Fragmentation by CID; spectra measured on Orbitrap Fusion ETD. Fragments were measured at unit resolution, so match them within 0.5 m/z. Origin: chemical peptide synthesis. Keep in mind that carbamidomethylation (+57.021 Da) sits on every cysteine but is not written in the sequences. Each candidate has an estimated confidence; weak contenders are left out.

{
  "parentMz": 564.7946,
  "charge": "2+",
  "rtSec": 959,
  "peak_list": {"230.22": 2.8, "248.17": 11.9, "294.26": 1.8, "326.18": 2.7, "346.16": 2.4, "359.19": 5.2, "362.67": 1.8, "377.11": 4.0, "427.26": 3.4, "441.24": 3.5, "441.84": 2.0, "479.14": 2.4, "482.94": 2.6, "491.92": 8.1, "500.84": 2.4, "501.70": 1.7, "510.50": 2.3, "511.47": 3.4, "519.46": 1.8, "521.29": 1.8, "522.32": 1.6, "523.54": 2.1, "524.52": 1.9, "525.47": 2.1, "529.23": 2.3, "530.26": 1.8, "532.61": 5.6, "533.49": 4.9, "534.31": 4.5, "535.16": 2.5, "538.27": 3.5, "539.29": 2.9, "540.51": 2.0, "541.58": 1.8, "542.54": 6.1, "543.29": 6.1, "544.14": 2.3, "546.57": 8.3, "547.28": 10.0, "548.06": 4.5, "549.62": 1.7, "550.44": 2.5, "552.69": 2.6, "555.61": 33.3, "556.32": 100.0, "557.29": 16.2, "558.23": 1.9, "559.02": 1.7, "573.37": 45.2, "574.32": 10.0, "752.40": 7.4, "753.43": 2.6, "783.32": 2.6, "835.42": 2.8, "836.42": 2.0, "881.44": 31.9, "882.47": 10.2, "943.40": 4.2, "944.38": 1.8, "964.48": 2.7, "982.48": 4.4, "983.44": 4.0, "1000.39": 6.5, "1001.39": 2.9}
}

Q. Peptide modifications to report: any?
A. None to report.

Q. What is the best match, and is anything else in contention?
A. HRFDPVETK
Assignment confidence: 0.99

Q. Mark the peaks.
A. y2 at 248.17; y3-H2O at 359.19; b3 at 441.24; b8^2 at 491.92; b4-H2O at 538.27; precursor-H2O^2 at 555.61; y5 at 573.37; y5 isotope at 574.32; b6 at 752.40; b6 isotope at 753.43; y7 at 835.42; b7 at 881.44; b7 isotope at 882.47; b8-H2O at 964.48; b8 at 982.48